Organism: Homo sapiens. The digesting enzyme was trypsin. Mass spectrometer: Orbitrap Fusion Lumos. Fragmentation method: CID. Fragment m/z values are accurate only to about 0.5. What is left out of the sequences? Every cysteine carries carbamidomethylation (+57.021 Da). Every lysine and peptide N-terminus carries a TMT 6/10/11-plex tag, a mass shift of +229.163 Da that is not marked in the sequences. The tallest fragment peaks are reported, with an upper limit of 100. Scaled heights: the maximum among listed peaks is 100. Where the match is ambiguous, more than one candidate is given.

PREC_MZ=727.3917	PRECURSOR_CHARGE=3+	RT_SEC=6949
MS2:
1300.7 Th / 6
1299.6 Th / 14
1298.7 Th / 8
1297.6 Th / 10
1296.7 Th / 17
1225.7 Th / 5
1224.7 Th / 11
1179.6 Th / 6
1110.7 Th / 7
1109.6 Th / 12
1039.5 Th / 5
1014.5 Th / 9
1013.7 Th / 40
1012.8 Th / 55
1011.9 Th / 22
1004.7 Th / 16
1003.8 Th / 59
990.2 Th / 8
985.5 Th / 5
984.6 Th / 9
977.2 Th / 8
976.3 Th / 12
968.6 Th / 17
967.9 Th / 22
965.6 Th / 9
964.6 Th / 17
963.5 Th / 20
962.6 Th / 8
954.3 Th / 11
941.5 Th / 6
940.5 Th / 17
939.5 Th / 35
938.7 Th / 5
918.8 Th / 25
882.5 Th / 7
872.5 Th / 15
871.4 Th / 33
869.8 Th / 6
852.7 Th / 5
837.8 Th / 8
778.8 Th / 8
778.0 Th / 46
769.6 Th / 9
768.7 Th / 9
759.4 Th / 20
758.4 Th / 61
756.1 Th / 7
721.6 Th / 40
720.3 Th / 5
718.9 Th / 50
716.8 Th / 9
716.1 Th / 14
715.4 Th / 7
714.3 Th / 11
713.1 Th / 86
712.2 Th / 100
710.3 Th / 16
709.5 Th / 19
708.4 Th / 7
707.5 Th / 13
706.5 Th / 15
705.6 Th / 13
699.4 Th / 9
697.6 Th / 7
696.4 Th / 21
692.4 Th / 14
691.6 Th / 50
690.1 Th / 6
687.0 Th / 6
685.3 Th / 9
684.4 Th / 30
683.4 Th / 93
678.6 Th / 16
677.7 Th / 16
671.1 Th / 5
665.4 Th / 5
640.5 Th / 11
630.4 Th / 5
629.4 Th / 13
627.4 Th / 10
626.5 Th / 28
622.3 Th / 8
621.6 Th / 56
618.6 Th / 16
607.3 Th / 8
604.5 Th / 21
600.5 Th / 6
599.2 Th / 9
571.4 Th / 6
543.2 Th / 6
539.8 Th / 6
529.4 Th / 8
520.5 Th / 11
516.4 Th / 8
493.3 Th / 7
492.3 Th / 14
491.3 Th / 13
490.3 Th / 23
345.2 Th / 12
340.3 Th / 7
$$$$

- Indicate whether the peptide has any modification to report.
  No, none to report.

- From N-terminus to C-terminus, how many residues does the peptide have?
  Length: 17 residues.

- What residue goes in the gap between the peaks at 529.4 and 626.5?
  The interval measures 97.1 and matches proline (P), residue mass 97.1.

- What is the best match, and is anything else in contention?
  DGNLELLTRPDTPPWAR
Confidence in the match: confident, 99%

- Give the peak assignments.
  - b1, 345.2
- b3, 516.4
- y4, 529.4
- b8++, 543.2
- y10++, 599.2
- b9++, 621.6
- y5, 626.5
- y5 isotope, 627.4
- b4, 629.4
- b4 isotope, 630.4
- y6-H2O, 709.5
- y12++, 712.2
- precursor-H2O+++, 721.6
- b5, 758.4
- b5 isotope, 759.4
- b12++, 778.0
- b6, 871.4
- b6 isotope, 872.5
- y16++, 918.8
- y8, 939.5
- y8 isotope, 940.5
- b7, 984.6
- b7 isotope, 985.5
- b16++, 1003.8
- y10-NH3, 1179.6

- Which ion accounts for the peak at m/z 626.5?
  m/z: 626.5 | Ion: y5 | Description: the last 5 residues (PPWAR), charge 1+

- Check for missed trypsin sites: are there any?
  Missed cleavages: none.

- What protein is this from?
  E3 ubiquitin-protein ligase RNF213 (RNF213, Q63HN8), residues 3646 to 3662.